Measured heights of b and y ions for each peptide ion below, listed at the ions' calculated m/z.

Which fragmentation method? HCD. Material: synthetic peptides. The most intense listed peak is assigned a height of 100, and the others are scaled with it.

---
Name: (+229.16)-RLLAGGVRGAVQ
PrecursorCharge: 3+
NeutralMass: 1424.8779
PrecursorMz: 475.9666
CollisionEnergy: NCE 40
peaks:
  - [147.08, 100, "y1"]
  - [193.64, 44, "b1^2"]
  - [246.14, 15, "y2"]
  - [250.18, 10, "b2^2"]
  - [306.72, 8, "b3^2"]
  - [342.24, 11, "b4^2"]
  - [370.75, 3, "b5^2"]
  - [386.27, 11, "b1"]
  - [399.26, 26, "b6^2"]
  - [448.80, 26, "b7^2"]
  - [526.85, 10, "b8^2"]
  - [530.30, 3, "y5"]
  - [555.36, 13, "b9^2"]
  - [590.88, 26, "b10^2"]
  - [612.44, 3, "b3"]
  - [629.37, 5, "y6"]
  - [640.41, 20, "b11^2"]
  - [686.39, 13, "y7"]
  - [743.42, 38, "y8"]
  - [797.52, 5, "b6"]
  - [814.45, 31, "y9"]
  - [896.59, 3, "b7"]
  - [927.54, 7, "y10"]
  - [1040.62, 5, "y11"]

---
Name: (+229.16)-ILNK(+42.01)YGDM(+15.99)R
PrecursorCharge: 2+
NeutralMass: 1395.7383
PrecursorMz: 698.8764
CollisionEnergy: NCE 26
peaks:
  - [175.12, 8, "y1"]
  - [322.15, 100, "y2"]
  - [343.25, 23, "b1"]
  - [370.75, 3, "b4^2"]
  - [456.34, 11, "b2"]
  - [494.20, 1, "y4"]
  - [570.38, 5, "b3"]
  - [657.27, 2, "y5"]
  - [740.49, 7, "b4"]
  - [903.55, 5, "b5"]
  - [941.41, 2, "y7"]
  - [960.57, 2, "b6"]
  - [1054.50, 5, "y8"]
  - [1075.60, 48, "b7"]

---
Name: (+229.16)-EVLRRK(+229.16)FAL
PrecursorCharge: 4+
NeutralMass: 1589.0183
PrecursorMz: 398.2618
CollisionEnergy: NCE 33
peaks:
  - [132.10, 43, "y1"]
  - [203.14, 16, "y2"]
  - [295.19, 10, "b5^3"]
  - [340.56, 3, "y6^3"]
  - [359.21, 100, "b1"]
  - [364.24, 7, "b4^2"]
  - [378.26, 3, "y7^3"]
  - [411.28, 89, "y8^3"]
  - [414.28, 6, "b6^3"]
  - [432.29, 14, "y5^2"]
  - [442.29, 13, "b5^2"]
  - [458.28, 66, "b2"]
  - [463.30, 9, "b7^3"]
  - [486.98, 16, "b8^3"]
  - [510.34, 3, "y6^2"]
  - [571.37, 6, "b3"]
  - [616.41, 3, "y8^2"]
  - [707.47, 3, "y4"]

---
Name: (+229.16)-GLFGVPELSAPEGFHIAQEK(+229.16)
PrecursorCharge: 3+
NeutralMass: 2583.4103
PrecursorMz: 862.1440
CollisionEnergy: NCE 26
peaks:
  - [287.19, 2, "b1"]
  - [376.28, 15, "y1"]
  - [400.28, 5, "b2"]
  - [477.78, 29, "y6^2"]
  - [505.32, 12, "y2"]
  - [547.34, 6, "b3"]
  - [551.32, 6, "y7^2"]
  - [579.83, 23, "y8^2"]
  - [604.37, 7, "b4"]
  - [633.38, 20, "y3"]
  - [692.87, 100, "y10^2"]
  - [703.43, 76, "b5"]
  - [704.41, 85, "y4"]
  - [728.39, 17, "y11^2"]
  - [771.91, 11, "y12^2"]
  - [817.50, 33, "y5"]
  - [828.45, 13, "y13^2"]
  - [884.47, 74, "b15^2"]
  - [929.53, 19, "b7"]
  - [941.01, 58, "b16^2"]
  - [941.50, 84, "y15^2"]
  - [954.56, 20, "y6"]
  - [976.53, 24, "b17^2"]
  - [1040.56, 10, "b18^2"]
  - [1042.61, 8, "b8"]
  - [1093.08, 5, "y18^2"]
  - [1101.63, 4, "y7"]
  - [1105.08, 13, "b19^2"]
  - [1129.65, 10, "b9"]
  - [1158.65, 6, "y8"]
  - [1200.68, 37, "b10"]
  - [1384.74, 26, "y10"]
  - [1426.78, 7, "b12"]
  - [1483.80, 2, "b13"]
  - [1542.81, 3, "y12"]
  - [1630.87, 6, "b14"]

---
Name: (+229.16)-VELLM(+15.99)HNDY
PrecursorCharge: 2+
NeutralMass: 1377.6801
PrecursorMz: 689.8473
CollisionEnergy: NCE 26
peaks:
  - [182.08, 1, "y1"]
  - [297.11, 2, "y2"]
  - [329.24, 5, "b1"]
  - [411.15, 8, "y3"]
  - [458.28, 10, "b2"]
  - [484.78, 19, "b6^2"]
  - [541.80, 65, "b7^2"]
  - [548.21, 29, "y4"]
  - [571.37, 17, "b3"]
  - [599.31, 100, "b8^2"]
  - [684.45, 46, "b4"]
  - [695.25, 9, "y5"]
  - [808.33, 2, "y6"]
  - [831.48, 45, "b5"]
  - [921.41, 1, "y7"]
  - [968.54, 10, "b6"]
  - [1050.46, 1, "y8"]

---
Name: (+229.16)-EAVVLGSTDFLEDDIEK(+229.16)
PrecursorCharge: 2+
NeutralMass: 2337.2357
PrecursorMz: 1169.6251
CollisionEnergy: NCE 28
peaks:
  - [359.21, 27, "b1"]
  - [376.28, 58, "y1"]
  - [430.25, 32, "b2"]
  - [505.32, 22, "y2"]
  - [529.32, 84, "b3"]
  - [618.40, 54, "y3"]
  - [628.39, 100, "b4"]
  - [733.43, 43, "y4"]
  - [741.47, 88, "b5"]
  - [798.49, 27, "b6"]
  - [848.46, 15, "y5"]
  - [885.52, 19, "b7"]
  - [977.50, 14, "y6"]
  - [986.57, 11, "b8"]
  - [1090.58, 18, "y7"]
  - [1101.60, 58, "b9"]
  - [1237.65, 47, "y8"]
  - [1248.67, 14, "b10"]
  - [1361.75, 13, "b11"]
  - [1453.73, 16, "y10"]
  - [1540.76, 22, "y11"]
  - [1597.78, 44, "y12"]
  - [1605.82, 25, "b13"]
  - [1710.86, 22, "y13"]
  - [1809.93, 13, "y14"]

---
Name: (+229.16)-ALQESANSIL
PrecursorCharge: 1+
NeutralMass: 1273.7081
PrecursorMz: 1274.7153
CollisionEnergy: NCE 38
peaks:
  - [245.19, 1, "y2"]
  - [301.21, 100, "b1"]
  - [414.29, 75, "b2"]
  - [542.35, 69, "b3"]
  - [671.39, 61, "b4"]
  - [758.42, 47, "b5"]
  - [829.46, 18, "b6"]
  - [943.50, 28, "b7"]
  - [1030.54, 10, "b8"]
  - [1143.62, 1, "b9"]

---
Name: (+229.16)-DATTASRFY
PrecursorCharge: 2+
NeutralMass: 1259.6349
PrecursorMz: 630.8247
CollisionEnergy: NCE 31
peaks:
  - [322.16, 7, "y5^2"]
  - [345.20, 50, "b1"]
  - [416.23, 19, "b2"]
  - [485.25, 6, "y3"]
  - [517.28, 21, "b3"]
  - [572.28, 7, "y4"]
  - [618.33, 28, "b4"]
  - [643.32, 13, "y5"]
  - [689.37, 49, "b5"]
  - [744.37, 16, "y6"]
  - [776.40, 96, "b6"]
  - [845.42, 25, "y7"]
  - [916.45, 100, "y8"]

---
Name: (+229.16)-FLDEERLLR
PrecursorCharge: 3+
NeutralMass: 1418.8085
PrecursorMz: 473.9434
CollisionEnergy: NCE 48
peaks:
  - [175.12, 100, "y1"]
  - [279.20, 16, "y4^2"]
  - [288.20, 32, "y2"]
  - [343.72, 19, "y5^2"]
  - [377.24, 80, "b1"]
  - [401.29, 48, "y3"]
  - [408.24, 15, "y6^2"]
  - [465.75, 2, "y7^2"]
  - [490.32, 25, "b2"]
  - [510.27, 11, "b6^2"]
  - [605.35, 55, "b3"]
  - [734.39, 8, "b4"]
  - [863.43, 4, "b5"]

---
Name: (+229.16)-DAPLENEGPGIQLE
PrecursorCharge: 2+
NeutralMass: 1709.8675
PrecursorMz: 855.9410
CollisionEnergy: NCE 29
peaks:
  - [148.06, 27, "y1"]
  - [261.14, 18, "y2"]
  - [345.20, 14, "b1"]
  - [389.20, 20, "y3"]
  - [416.23, 30, "b2"]
  - [513.29, 5, "b3"]
  - [626.37, 35, "b4"]
  - [656.36, 35, "y6"]
  - [713.38, 19, "y7"]
  - [755.41, 51, "b5"]
  - [869.46, 35, "b6"]
  - [998.50, 73, "b7"]
  - [1055.52, 100, "b8"]
  - [1209.59, 38, "b10"]
  - [1322.68, 43, "b11"]
  - [1450.74, 9, "b12"]

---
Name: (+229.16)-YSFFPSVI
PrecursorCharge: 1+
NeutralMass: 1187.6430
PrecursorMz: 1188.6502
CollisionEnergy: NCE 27
peaks:
  - [393.23, 10, "b1"]
  - [415.26, 7, "y4"]
  - [480.27, 11, "b2"]
  - [562.32, 4, "y5"]
  - [627.33, 35, "b3"]
  - [774.40, 100, "b4"]
  - [871.46, 2, "b5"]
  - [958.49, 11, "b6"]
  - [1057.56, 22, "b7"]

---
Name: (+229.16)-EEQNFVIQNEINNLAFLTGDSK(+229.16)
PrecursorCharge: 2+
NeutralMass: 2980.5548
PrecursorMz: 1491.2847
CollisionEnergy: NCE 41
peaks:
  - [359.21, 40, "b1"]
  - [376.28, 23, "y1"]
  - [463.31, 100, "y2"]
  - [488.26, 52, "b2"]
  - [578.33, 10, "y3"]
  - [616.31, 40, "b3"]
  - [635.36, 22, "y4"]
  - [730.36, 92, "b4"]
  - [736.40, 26, "y5"]
  - [877.43, 78, "b5"]
  - [976.49, 49, "b6"]
  - [996.56, 12, "y7"]
  - [1067.59, 10, "y8"]
  - [1089.58, 15, "b7"]
  - [1180.68, 3, "y9"]
  - [1217.64, 5, "b8"]
  - [1331.68, 2, "b9"]

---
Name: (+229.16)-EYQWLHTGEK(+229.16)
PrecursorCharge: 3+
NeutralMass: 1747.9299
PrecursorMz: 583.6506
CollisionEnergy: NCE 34
peaks:
  - [332.20, 1, "y4^2"]
  - [359.21, 10, "b1"]
  - [376.28, 29, "y1"]
  - [400.73, 44, "y5^2"]
  - [457.27, 3, "y6^2"]
  - [505.32, 10, "y2"]
  - [522.28, 14, "b2"]
  - [543.78, 25, "b6^2"]
  - [550.31, 4, "y7^2"]
  - [562.34, 91, "y3"]
  - [594.31, 14, "b7^2"]
  - [622.82, 3, "b8^2"]
  - [650.33, 83, "b3"]
  - [663.39, 100, "y4"]
  - [687.34, 4, "b9^2"]
  - [695.87, 3, "y9^2"]
  - [800.45, 35, "y5"]
  - [836.41, 61, "b4"]
  - [913.53, 4, "y6"]
  - [949.50, 47, "b5"]

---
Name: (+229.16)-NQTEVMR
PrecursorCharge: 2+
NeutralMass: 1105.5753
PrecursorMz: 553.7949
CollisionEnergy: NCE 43
peaks:
  - [175.12, 100, "y1"]
  - [306.16, 11, "y2"]
  - [344.21, 22, "b1"]
  - [405.23, 24, "y3"]
  - [472.27, 26, "b2"]
  - [534.27, 7, "y4"]
  - [573.32, 29, "b3"]
  - [635.32, 5, "y5"]
  - [702.36, 89, "b4"]
  - [763.38, 7, "y6"]
  - [801.43, 29, "b5"]
  - [932.47, 10, "b6"]